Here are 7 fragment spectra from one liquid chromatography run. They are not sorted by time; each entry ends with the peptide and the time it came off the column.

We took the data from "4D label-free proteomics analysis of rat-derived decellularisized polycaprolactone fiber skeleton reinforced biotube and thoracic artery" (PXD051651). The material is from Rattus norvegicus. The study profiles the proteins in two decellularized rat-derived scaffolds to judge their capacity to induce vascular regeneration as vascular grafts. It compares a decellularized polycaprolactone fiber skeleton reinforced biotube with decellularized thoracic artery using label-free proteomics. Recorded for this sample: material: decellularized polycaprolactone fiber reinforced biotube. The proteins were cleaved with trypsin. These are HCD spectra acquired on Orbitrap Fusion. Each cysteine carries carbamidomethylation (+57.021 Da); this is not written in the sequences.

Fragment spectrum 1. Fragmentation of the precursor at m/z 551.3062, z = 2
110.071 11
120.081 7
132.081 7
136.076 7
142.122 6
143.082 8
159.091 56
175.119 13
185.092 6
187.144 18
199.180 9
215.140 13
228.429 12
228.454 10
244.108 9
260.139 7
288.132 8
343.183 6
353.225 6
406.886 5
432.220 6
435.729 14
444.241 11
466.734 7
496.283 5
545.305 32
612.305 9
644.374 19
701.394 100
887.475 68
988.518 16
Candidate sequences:
1. LTWGVLQER (very strong)
What each peak is: y6 at 701.394, y7 at 887.475, Imm-W at 159.091, y4 at 545.305, y5 at 644.374, a2 at 187.144, y8 at 988.518, y7-NH3^2+ at 435.729, y1 at 175.119, b2 at 215.140, y7^2+ at 444.241, int. WG at 244.108, int. TW at 288.132, int. TW-CO at 260.139, y3 at 432.220
RT (min): 58.1

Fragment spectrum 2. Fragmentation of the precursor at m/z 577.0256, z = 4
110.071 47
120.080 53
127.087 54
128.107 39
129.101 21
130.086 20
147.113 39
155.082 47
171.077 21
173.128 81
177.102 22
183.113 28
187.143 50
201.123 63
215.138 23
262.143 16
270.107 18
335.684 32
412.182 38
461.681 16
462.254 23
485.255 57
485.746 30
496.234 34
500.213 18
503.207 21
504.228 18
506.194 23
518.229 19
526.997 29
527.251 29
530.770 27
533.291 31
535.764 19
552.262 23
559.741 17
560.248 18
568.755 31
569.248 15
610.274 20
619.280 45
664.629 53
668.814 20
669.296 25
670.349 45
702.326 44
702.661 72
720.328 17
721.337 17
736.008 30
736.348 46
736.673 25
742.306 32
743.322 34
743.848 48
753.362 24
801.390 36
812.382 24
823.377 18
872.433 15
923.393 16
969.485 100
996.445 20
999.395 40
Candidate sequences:
1. VTLACHHPGDFTPAMHASLDK (very strong)
What each peak is: y9 at 969.485, a2 at 173.128, y19^3+ M+1 at 702.661, b2 at 201.123, int. PG-CO at 127.087, y18^3+ at 664.629, Imm-F at 120.080, int. TL-CO at 187.143, y14^2+ at 743.848, Imm-H at 110.071, int. PG at 155.082, y20^3+ M+1 at 736.348, y6 at 670.349, y19^3+ at 702.326, y1 at 147.113, y7 at 801.390, y14^3+ at 496.234, y6^2+ at 335.684, y5 at 533.291, y20^3+ at 736.008, y19^4+ at 526.997, y10-NH3^2+ at 527.251, b2-H2O at 183.113, y15^2+ at 812.382, y4 at 462.254, int. ACHH at 506.194, int. TL at 215.138, y20^4+ at 552.262, y1-H2O at 129.101, y18^2+ at 996.445, b12^2+ at 668.814, y1-NH3 at 130.086, y10^2+ at 535.764, int. PGD at 270.107, b20^3+ at 720.328, y2 at 262.143, y8 at 872.433
RT (min): 36.1

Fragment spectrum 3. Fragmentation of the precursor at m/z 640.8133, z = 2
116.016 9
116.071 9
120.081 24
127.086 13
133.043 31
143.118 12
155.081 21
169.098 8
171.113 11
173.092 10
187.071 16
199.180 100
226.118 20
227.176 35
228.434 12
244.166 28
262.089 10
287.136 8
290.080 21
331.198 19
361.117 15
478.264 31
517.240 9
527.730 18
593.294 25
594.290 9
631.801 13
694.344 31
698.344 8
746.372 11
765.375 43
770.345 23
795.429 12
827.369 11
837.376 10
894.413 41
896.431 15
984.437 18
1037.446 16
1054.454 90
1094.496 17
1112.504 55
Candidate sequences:
1. LICEATN(+0.98)FSPK (very strong)
What each peak is: a2 at 199.180, y9 at 1054.454, y7 at 765.375, y8 at 894.413, b2 at 227.176, Imm-C(cam) at 133.043, y4 at 478.264, y6 at 694.344, y2 at 244.166, y5 at 593.294, Imm-F at 120.081, int. CE at 290.080, int. AT-H2O at 155.081, y3 at 331.198, y9^2+ at 527.730, b9 at 1037.446, int. CEA at 361.117, precursor-H2O^2+ at 631.801, int. AT at 173.092
RT (min): 36.1

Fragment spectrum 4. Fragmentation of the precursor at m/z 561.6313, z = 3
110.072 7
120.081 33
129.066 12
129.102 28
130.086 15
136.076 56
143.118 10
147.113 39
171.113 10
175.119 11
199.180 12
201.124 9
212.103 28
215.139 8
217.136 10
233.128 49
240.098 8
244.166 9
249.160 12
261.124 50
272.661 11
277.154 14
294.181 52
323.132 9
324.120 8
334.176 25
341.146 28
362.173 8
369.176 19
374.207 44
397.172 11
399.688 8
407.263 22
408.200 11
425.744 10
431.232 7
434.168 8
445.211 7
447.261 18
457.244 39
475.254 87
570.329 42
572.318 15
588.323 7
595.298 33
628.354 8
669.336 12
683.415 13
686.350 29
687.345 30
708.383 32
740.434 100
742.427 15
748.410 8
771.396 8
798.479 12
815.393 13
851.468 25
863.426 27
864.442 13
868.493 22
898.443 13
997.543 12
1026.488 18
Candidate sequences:
1. PYLTPNEQGLYIFK (very strong)
What each peak is: y6 at 740.434, b4 at 475.254, Imm-Y at 136.076, y2 at 294.181, b2 at 261.124, a2 at 233.128, b3 at 374.207, y4 at 570.329, b4-H2O at 457.244, y1 at 147.113, Imm-F at 120.081, b6 at 686.350, int. PNE at 341.146, int. PN at 212.103, y1-H2O at 129.102, y7-NH3 at 851.468, int. GLY at 334.176, y7 at 868.493, y3 at 407.263, a4 at 447.261, y1-NH3 at 130.086, y2-NH3 at 277.154, y5 at 683.415, b7 at 815.393, y8 at 997.543, int. GL at 171.113, int. GL-CO at 143.118, int. PNE-H2O at 323.132, int. LT at 215.139
RT (min): 78.0

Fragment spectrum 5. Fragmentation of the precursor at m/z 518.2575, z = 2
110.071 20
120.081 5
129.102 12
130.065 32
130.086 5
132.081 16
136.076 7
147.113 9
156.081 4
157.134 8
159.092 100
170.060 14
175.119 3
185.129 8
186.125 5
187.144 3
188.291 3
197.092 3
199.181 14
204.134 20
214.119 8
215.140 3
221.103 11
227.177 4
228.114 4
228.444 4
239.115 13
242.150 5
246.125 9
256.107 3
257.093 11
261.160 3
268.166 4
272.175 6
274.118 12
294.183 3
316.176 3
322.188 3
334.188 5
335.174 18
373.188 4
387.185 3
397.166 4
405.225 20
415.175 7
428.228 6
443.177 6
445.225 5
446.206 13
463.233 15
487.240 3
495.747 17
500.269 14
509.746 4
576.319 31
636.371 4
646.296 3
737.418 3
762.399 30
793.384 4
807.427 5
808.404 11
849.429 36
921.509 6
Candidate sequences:
1. WSWLQMGK (very strong)
What each peak is: Imm-W at 159.092, y7 at 849.429, y5 at 576.319, y6 at 762.399, y2 at 204.134, y3 at 335.174, y4 at 463.233, y4-NH3 at 446.206, b2 at 274.118, y1-H2O at 129.102, y1 at 147.113, a2 at 246.125, int. WLQ at 428.228, y1-NH3 at 130.086, y2-H2O at 186.125, int. LQ at 242.150, y4-H2O at 445.225, precursor-NH3^2+ at 509.746, y6-NH3^2+ at 373.188, b2-H2O at 256.107
RT (min): 70.9

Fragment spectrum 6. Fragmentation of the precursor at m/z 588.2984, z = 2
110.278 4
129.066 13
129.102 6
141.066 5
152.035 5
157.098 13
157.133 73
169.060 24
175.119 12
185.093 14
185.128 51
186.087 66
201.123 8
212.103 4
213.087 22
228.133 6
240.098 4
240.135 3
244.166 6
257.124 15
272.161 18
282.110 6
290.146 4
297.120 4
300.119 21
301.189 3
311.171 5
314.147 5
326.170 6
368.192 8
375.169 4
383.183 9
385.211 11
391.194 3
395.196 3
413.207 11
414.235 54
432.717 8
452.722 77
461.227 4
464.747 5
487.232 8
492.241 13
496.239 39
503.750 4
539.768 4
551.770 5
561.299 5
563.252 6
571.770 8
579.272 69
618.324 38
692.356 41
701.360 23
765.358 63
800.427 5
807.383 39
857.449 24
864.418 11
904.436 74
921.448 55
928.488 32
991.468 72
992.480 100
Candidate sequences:
1. AISPDISTTDR (very strong)
What each peak is: y8^2+ at 452.722, y8 at 904.436, a2 at 157.133, y9 at 991.468, y5 at 579.272, b2 at 185.128, y6 at 692.356, y7 at 807.383, y9^2+ at 496.239, int. PD at 213.087, int. SPD at 300.119, b3 at 272.161, int. SP at 185.093, y4 at 492.241, int. SP-CO at 157.098, y1 at 175.119, int. IS at 201.123, y9-H2O^2+ at 487.232, int. PDI at 326.170, int. SPD-H2O at 282.110, a3 at 244.166, y2 at 290.146, y3 at 391.194
RT (min): 22.2

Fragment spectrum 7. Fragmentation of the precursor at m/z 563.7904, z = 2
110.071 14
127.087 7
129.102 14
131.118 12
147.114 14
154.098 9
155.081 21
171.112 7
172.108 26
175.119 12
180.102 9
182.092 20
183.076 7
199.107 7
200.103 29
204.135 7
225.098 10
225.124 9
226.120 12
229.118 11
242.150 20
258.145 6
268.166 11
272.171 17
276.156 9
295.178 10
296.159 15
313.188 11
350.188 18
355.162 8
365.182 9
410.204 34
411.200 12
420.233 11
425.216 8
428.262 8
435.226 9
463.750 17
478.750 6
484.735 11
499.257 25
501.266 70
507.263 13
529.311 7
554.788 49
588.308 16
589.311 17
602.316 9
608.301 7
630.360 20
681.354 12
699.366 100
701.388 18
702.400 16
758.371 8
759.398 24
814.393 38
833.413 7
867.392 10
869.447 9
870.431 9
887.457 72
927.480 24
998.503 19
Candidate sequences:
1. QAIDPTPQEK (very strong)
What each peak is: y6 at 699.366, y4 at 501.266, precursor-H2O^2+ at 554.788, y7 at 814.393, b4-H2O at 410.204, b2 at 200.103, a2 at 172.108, y8 at 927.480, b2-H2O at 182.092, y9 at 998.503, y6^2+ at 350.188, b3-NH3 at 296.159, y1 at 147.114, y1-H2O at 129.102, b5-H2O at 507.263, y6-H2O at 681.354, int. PQ at 226.120, b3 at 313.188, int. ID at 229.118, b3-H2O at 295.178, y5 at 602.316, y2 at 276.156, int. PQE at 355.162, b6-H2O at 608.301, int. PT-CO at 171.112, b2-NH3 at 183.076, b8-H2O at 833.413, int. PT at 199.107, y2-H2O at 258.145
RT (min): 10.2